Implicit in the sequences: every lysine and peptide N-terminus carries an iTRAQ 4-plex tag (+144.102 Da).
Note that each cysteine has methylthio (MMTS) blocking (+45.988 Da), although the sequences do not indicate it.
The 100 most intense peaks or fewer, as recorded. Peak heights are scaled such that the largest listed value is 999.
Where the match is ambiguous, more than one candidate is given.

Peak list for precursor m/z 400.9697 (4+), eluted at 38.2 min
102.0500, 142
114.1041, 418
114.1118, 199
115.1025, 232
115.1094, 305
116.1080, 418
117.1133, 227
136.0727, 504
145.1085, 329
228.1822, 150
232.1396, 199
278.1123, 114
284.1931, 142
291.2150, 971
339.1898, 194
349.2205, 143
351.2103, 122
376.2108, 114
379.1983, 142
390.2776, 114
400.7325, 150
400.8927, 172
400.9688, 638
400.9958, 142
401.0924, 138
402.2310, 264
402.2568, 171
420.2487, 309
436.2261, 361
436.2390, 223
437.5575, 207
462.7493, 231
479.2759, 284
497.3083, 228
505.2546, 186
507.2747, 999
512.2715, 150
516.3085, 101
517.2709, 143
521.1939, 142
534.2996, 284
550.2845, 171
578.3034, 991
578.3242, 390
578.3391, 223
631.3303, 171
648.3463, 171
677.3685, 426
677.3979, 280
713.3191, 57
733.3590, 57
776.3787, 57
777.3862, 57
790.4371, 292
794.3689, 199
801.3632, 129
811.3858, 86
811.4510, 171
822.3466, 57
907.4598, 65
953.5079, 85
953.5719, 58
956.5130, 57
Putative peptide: SFGAAVIYNNEK
ID confidence: 99%
Mods: only the fixed ones
Chemical formula: C67[13C]6H113N17[15N]2O21
Monoisotopic mass: 1599.8500 Da
Error: -0.2 ppm
Intensity explained: 63%
Bond coverage: 9 of 11
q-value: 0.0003
Neutral mass: 1599.850 Da
Residues whose order the peaks leave open: F2-G3, I7-Y8
Fragment matches:
- reporter, 114.10
- reporter, 114.11
- reporter, 115.10
- reporter, 115.11
- reporter, 116.11
- reporter, 117.11
- Imm-Y, 136.07
- tag ion, 145.11
- b1, 232.14
- YN internal, 278.11
- y1, 291.22
- a2, 351.21
- precursor++++, 400.97
- y2, 420.25
- b3, 436.23
- y6++, 462.75
- a4, 479.28
- b4, 507.27
- y3-NH3, 517.27
- YNNE internal, 521.19
- y3, 534.30
- b5, 578.30
- y4, 648.35
- b6, 677.37
- y5-NH3, 794.37
- y6-NH3, 907.46
- b8, 953.51

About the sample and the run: Species of origin: Arabidopsis thaliana. Sample conditions: material: root; fraction: SCX fraction 48. Peptides were generated by digestion with trypsin. Source instrument: TripleTOF 5600.